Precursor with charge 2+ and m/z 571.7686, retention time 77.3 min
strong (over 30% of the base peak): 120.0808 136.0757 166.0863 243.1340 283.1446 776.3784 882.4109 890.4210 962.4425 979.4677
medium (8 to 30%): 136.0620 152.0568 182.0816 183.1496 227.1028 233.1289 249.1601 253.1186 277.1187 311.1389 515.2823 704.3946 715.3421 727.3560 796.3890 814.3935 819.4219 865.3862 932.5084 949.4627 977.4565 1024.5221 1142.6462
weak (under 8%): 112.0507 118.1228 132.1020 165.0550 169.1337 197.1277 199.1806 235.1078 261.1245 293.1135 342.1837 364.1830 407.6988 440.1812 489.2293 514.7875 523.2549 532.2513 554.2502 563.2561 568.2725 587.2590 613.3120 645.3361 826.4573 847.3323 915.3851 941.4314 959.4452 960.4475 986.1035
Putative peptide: YPDRIMNSF - 0.99
PTMs: none
Molecular formula: C51H75N13O15S
Theoretical neutral mass: 1141.5226 Da
Share of listed intensity explained: 57%
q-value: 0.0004
Protein: Tubulin beta-1 chain (TUBB1, Q9H4B7)
Protein positions: 159-167
Protein's organism: Homo sapiens
Residues the ladder does not order: D3-R4
Explained peaks: 166.09: y1, 253.12: y2, 882.41: y7, 979.47: y8, 261.12: b2, 532.25: b4, 645.34: b5, 776.38: b6, 890.42: b7, 977.46: b8, 489.23: b8^2, 235.11: y2-H2O, 865.39: y7-NH3, 962.44: y8-NH3, 959.45: b8-H2O, 233.13: a2, 949.46: a8, 563.26: p-NH3^2, 613.31: int. PDRIM, 727.36: int. PDRIMN, 120.08: imm. F, 136.08: imm. Y, 960.45: b8-H2O+i

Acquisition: Organism: Homo sapiens. Recorded for this sample: material: primary tumor tissue (rectum); clinical group: rectum adenocarcinoma; extract: HLA class I peptides (W6/32 immunoprecipitation). Protease treatment was omitted before the peptides were measured. Which instrument? Orbitrap Ascend.